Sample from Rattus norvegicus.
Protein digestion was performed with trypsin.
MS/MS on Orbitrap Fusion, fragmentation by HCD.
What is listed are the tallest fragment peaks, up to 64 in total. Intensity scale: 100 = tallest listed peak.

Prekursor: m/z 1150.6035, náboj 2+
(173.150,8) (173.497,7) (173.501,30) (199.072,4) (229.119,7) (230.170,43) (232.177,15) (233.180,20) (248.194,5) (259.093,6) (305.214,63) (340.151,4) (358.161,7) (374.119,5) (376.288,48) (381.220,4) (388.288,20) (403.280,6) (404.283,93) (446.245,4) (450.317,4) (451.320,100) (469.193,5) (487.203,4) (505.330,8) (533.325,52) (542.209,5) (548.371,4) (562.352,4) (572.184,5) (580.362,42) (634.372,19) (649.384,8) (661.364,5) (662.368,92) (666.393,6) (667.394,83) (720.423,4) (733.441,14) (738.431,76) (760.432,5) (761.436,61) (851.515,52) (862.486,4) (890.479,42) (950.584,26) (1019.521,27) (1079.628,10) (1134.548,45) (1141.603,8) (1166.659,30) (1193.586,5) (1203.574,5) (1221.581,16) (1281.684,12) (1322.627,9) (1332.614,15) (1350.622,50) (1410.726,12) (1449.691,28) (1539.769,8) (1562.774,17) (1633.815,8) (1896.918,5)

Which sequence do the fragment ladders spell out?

Given a precursor m/z of 1150.6035 and a charge of 2+, the neutral mass equals 2299.192 Da.

y ions in order from the C-terminus, measured from water plus a proton (19.018):
y1 451.320: +432.302 = K(+304.21)
y2 580.362: +129.042 = E
y3 667.394: +87.032 = S
y4 738.431: +71.037 = A
y5 851.515: +113.084 = L/I
y6 950.584: +99.069 = V
y7 1079.628: +129.044 = E
y8 1166.659: +87.031 = S
y9 1281.684: +115.025 = D
y10 1410.726: +129.042 = E
y11 1539.769: +129.043 = E
y? 1896.918: +357.149 = an unassigned stretch
MH+ exceeds the last y ion by 403.28, corresponding to V with the terminal +304.21

Take a proton (1.007) as the start and read the b series from the N-terminus:
b1 404.283: +403.276 = V with the terminal +304.21
b2 533.325: +129.042 = E
b3 662.368: +129.043 = E
b4 761.436: +99.068 = V
b5 890.479: +129.043 = E
b6 1019.521: +129.042 = E
b7 1134.548: +115.027 = D
b8 1221.581: +87.033 = S
b9 1350.622: +129.041 = E
b10 1449.691: +99.069 = V
b11 1562.774: +113.083 = L/I
b12 1633.815: +71.041 = A
Last b ion to MH+ minus water: 648.37 = an unassigned stretch

The peptide in the match is (tmtpro)-VEEVEEDSEVLASEK(tmtpro), at 2299.193 Da by calculation. The masses do not tell L from I, so that choice is not read from the ladders.

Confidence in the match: very strong, 99%
Peak annotations:
  229.119 int. EV
  259.093 int. EE
  305.214 whole tag
  340.151 int. EEV-H2O
  358.161 int. EEV
  374.119 int. EED
  376.288 a1
  404.283 b1
  451.320 y1
  487.203 int. EEVE
  505.330 a2
  533.325 b2
  562.352 y2-H2O
  580.362 y2
  634.372 a3
  649.384 y3-H2O
  662.368 b3
  667.394 y3
  720.423 y4-H2O
  733.441 a4
  738.431 y4
  761.436 b4
  851.515 y5
  862.486 a5
  890.479 b5
  950.584 y6
  1019.521 b6
  1079.628 y7
  1134.548 b7
  1141.603 parent-H2O^2
  1166.659 y8
  1193.586 a8
  1203.574 b8-H2O
  1221.581 b8
  1281.684 y9
  1322.627 a9
  1332.614 b9-H2O
  1350.622 b9
  1410.726 y10
  1449.691 b10
  1539.769 y11
  1562.774 b11
  1633.815 b12
  1896.918 y14